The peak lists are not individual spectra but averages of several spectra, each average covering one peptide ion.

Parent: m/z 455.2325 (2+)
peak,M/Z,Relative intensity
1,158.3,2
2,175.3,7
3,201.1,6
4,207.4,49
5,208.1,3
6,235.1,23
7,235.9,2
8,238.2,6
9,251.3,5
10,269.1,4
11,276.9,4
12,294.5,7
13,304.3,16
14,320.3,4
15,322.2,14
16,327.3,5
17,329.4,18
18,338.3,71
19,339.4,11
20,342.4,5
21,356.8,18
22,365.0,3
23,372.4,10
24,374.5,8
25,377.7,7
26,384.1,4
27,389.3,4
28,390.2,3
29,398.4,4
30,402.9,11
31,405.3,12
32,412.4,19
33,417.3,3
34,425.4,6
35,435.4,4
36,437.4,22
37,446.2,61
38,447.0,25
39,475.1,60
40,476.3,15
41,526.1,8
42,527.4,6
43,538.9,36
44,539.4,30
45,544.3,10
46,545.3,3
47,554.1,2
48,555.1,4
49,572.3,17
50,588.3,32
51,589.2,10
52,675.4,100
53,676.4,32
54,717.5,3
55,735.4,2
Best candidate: SFSLHYR - 98%
Matched intensity: 56%
Source protein: Integration host factor subunit beta (ihfB, P0A6Y1)
Residues whose order the peaks leave open: S1-F2
Assignments: 475.1 is y3; 588.3 is y4; 675.4 is y5; 235.1 is b2; 322.2 is b3; 572.3 is b5; 735.4 is b6; 329.4 is y5-H2O(2+); 402.9 is y6-H2O(2+); 417.3 is b4-H2O; 544.3 is a5; 338.3 is y2 or y5(2+); 446.2 is parent-H2O(2+); 476.3 is y3 isotope; 589.2 is y4 isotope; 676.4 is y5 isotope

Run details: The analysed material came from Escherichia coli. Ion dissociation was performed by CID. Fragment m/z values are accurate only to about 0.5.